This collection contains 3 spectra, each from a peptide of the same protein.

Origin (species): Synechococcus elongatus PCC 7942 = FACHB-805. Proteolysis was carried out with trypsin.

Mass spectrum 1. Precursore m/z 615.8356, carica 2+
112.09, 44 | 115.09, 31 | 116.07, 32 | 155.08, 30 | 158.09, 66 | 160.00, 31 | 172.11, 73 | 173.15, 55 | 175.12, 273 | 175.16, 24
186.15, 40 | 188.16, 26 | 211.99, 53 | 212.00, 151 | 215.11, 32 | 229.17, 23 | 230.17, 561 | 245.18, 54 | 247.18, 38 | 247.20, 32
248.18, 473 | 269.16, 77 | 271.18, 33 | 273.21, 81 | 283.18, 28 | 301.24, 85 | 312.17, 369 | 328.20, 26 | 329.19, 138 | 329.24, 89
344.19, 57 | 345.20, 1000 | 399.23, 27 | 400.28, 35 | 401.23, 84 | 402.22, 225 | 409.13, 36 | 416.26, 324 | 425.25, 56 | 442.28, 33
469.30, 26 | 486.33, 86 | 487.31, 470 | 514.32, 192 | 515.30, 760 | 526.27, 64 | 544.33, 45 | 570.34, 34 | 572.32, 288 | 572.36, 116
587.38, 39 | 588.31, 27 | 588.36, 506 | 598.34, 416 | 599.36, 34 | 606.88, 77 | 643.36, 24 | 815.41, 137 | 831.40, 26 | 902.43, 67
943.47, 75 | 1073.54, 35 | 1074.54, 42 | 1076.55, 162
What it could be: {"(tmt)-VANEGDAGLR": 0.99}
Peaks accounted for: R-NH3 immonium 112.09, y(1)-NH3 158.09, y(1) 175.12, whole tag 230.17, y(2)-NH3 271.18, a(1) 301.24, y(3)-NH3 328.20, b(1) 329.24, y(4)-NH3 399.23, b(2) 400.28, y(4) 416.26, a(3) 486.33, b(3) 514.32, y(6) 588.31, b(4) 643.36, b(6) 815.41, y(8) 831.40, y(9) 902.43, b(8) 943.47

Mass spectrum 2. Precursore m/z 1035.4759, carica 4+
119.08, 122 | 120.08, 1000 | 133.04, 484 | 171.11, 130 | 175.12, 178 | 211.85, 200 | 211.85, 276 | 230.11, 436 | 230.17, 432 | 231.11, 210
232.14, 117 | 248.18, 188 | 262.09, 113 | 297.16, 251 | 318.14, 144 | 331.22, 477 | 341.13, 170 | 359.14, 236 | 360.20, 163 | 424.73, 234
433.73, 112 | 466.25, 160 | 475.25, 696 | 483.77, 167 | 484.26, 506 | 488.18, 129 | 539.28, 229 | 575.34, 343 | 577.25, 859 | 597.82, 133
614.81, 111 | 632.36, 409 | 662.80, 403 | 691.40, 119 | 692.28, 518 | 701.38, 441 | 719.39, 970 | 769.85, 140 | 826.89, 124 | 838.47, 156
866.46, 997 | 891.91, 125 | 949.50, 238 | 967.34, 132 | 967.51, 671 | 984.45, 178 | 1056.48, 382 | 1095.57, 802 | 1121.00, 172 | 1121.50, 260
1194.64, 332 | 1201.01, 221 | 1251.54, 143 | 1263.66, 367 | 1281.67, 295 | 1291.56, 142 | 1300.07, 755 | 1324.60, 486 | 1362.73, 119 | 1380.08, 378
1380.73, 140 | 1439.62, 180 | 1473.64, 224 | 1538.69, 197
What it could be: {"(tmt)-TPFGSFTQVSVC(cam)PTC(cam)EGSGQMIVDK(tmt)C(cam)DDC(cam)GGAGR": 0.99}
Peaks accounted for: F immonium 120.08, C(cam) immonium 133.04, y(1) 175.12, internal-TQ 230.11, whole tag 230.17, y(2) 232.14, internal-TC(cam) 262.09, b(1) 331.22, internal-C(cam)PT-H2O 341.13, internal-C(cam)PT 359.14, y(4) 360.20, internal-PTC(cam)E 488.18, b(3) 575.34, y(6) 577.25, b(4) 632.36, y(10)++ 662.80, a(5) 691.40, y(7) 692.28, b(5)-H2O 701.38, b(5) 719.39, y(12)++ 769.85, a(6) 838.47, b(6) 866.46, y(14)++ 891.91, b(7)-H2O 949.50, y(9) 967.34, b(7) 967.51, y(16)++ 984.45, y(18)++ 1056.48, b(8) 1095.57, y(19)++ 1121.00, y(19)++ isotope 1121.50, b(9) 1194.64, y(20)++ 1201.01, y(21)++ 1251.54, b(10)-H2O 1263.66, b(10) 1281.67, y(22)-NH3++ 1291.56, y(22)++ 1300.07, y(10) 1324.60, b(11)-H2O 1362.73, y(23)++ 1380.08, b(11) 1380.73, y(11) 1439.62, y(12) 1538.69

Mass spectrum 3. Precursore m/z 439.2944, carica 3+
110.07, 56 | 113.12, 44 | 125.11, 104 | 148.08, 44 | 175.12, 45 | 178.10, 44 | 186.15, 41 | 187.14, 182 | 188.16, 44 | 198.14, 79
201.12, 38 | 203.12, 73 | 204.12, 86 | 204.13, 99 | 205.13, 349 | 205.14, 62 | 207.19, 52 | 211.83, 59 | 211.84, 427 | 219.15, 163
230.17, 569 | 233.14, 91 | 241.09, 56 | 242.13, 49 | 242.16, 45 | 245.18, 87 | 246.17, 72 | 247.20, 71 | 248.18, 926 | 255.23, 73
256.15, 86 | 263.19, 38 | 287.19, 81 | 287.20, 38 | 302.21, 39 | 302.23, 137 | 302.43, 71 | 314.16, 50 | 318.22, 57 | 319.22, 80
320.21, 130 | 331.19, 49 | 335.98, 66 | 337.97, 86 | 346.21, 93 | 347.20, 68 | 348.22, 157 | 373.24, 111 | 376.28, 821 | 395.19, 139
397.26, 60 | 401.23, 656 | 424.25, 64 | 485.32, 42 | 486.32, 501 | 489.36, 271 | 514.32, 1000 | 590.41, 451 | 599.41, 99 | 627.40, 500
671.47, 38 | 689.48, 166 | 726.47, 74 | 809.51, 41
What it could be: {"(tmt)-GNLLVTIK(tmt)": 0.99}
Peaks accounted for: internal-VT 201.12, whole tag 230.17, y(2)++ 245.18, b(1) 287.19, a(2) 373.24, y(1) 376.28, b(2) 401.23, a(3) 486.32, y(2) 489.36, b(3) 514.32, y(3) 590.41, a(4) 599.41, b(4) 627.40, y(4)-H2O 671.47, y(4) 689.48, b(5) 726.47, b(6)-H2O 809.51

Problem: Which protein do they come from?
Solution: Chaperone protein DnaJ (dnaJ, Q5N0G1, Synechococcus sp.).

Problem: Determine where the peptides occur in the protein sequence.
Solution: TPFGSFTQVSVCPTCEGSGQMIVDKCDDCGGAGR (180-213), VANEGDAGLR (236-245), GNLLVTIK (328-335).

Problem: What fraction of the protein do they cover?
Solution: The protein has 376 residues and they cover 52 of them (14%).